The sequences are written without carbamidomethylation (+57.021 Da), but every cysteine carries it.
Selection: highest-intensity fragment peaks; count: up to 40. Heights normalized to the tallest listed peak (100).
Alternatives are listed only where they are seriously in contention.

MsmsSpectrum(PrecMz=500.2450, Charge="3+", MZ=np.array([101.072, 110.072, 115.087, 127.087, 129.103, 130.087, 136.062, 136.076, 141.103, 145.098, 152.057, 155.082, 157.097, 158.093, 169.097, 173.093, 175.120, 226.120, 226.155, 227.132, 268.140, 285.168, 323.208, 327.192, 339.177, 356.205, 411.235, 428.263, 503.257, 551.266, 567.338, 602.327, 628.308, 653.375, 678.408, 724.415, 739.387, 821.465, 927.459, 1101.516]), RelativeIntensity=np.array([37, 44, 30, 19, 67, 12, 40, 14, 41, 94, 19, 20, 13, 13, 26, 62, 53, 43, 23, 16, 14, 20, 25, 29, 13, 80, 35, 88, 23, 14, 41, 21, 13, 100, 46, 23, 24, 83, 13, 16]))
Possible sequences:
1. TAAGPSSSTHVAQER: 99%
Mods: none
Molecular formula: C60H99N21O24
Calculated monoisotopic mass: 1497.7172 Da
Mass error: -2.7 ppm
Intensity explained: 35%
Cleavages seen: 8 of 14
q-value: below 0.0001
Source protein: MARVEL domain-containing protein (NCU04518, Q7RY45)
Location: 2-16
Protein's organism: Neurospora crassa
Neutral mass: 1497.713 Da
Residues whose order the peaks leave open: T1-A2, G4-P5, S8-T9, A12-E14
Peak identities: y1 = 175.120; y4 = 503.257; y5 = 602.327; y6 = 739.387; y8 = 927.459; y10 = 1101.516; y10^2+ = 551.266; y12^2+ = 628.308; b2 = 173.093; y1-NH3 = 158.093; b2-H2O = 155.082; b3-H2O = 226.120; a2 = 145.098; imm. Q = 101.072; imm. H = 110.072

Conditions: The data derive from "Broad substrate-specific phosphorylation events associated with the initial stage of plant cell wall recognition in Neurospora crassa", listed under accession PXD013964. This one is from Neurospora crassa. Sample details: strain: FGSC 2489; genotype: wild type; medium: Vogel's salts, pre-grown on 2% sucrose; treatment: cellobiose; dose: 0.5%; time: 2 minute. Cleavage enzyme: trypsin. Acquisition was done on Q Exactive.